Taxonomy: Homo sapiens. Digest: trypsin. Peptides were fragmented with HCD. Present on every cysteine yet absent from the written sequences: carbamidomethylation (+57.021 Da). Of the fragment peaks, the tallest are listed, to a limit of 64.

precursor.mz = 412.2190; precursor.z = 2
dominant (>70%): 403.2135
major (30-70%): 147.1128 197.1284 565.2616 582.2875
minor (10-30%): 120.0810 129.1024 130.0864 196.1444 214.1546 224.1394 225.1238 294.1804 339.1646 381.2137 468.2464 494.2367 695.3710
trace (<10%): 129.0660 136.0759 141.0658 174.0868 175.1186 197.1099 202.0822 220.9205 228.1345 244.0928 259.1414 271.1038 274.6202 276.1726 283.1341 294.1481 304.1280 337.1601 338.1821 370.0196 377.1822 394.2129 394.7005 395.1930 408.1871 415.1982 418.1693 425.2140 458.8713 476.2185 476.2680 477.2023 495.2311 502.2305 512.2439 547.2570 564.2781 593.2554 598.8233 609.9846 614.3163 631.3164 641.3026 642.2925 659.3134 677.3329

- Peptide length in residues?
  7 amino acid residues.

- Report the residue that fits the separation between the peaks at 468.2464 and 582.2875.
  Between the peaks lies a gap of 114.0411, matching asparagine (N), for which the residue mass is 114.0429.

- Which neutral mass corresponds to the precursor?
  Neutral mass = 2 × (m/z − 1.00728) = 822.423 Da.

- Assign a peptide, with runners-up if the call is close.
  1) QLNSSFK [very strong]

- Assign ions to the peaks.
  120.08 -> immonium F, 129.10 -> y1-H2O+, 130.09 -> y1-NH3+, 147.11 -> y1+, 174.09 -> NS-CO internal, 202.08 -> NS internal, 214.15 -> a2+, 224.14 -> b2-H2O+, 225.12 -> b2-NH3+, 228.13 -> LN internal, 276.17 -> y2-H2O+, 283.13 -> y5-NH3++, 294.18 -> y2+, 338.18 -> b3-H2O+, 339.16 -> b3-NH3+, 381.21 -> y3+, 403.21 -> parent-H2O++, 425.21 -> b4-H2O+, 468.25 -> y4+, 512.24 -> b5-H2O+, 564.28 -> y5-H2O+, 565.26 -> y5-NH3+, 582.29 -> y5+, 659.31 -> b6-H2O+, 677.33 -> b6+, 695.37 -> y6+